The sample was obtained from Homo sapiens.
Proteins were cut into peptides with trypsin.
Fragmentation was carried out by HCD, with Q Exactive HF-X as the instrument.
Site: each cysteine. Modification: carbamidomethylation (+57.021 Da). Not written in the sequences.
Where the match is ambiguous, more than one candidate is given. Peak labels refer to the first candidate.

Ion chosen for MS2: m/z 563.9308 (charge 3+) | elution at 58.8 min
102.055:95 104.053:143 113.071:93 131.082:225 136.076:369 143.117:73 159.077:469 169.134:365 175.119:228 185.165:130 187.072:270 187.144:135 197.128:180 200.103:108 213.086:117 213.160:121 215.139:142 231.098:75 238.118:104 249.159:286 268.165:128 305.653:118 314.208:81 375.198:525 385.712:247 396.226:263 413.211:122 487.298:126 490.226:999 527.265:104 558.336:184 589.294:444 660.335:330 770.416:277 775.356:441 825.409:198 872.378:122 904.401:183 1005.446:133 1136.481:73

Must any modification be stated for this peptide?
No, there is none to report.

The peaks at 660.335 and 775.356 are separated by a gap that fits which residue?
The difference is 115.021, which corresponds to aspartate (D), residue mass 115.027.

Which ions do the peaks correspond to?
175.119 is y_1; 375.198 is y_3; 490.226 is y_4; 589.294 is y_5; 660.335 is y_6; 775.356 is y_7; 904.401 is y_8; 1005.446 is y_9; 1136.481 is y_10; 159.077 is b_2; 238.118 is b_3-H2O; 131.082 is a_2; 169.134 is int(PV-CO); 187.072 is int(DA); 197.128 is int(PV); 200.103 is int(AQ); 213.086 is int(TE-H2O); 231.098 is int(TE); 268.165 is int(PVA); 396.226 is int(PVAQ); 527.265 is int(PVAQM); 102.055 is Imm-E; 104.053 is Imm-M

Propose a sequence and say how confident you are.
GTPVAQMTEDAVDAER 99%

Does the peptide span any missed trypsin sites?
No, none.

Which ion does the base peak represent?
The identity of the m/z 490.226 peak is y_4: the last 4 residues (DAER), charge 1+.

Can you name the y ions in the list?
y1, y3, y4, y5, y6, y7, y8, y9 and y10.

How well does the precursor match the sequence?
Error in ppm: +1.8 (calculated m/z 563.9298).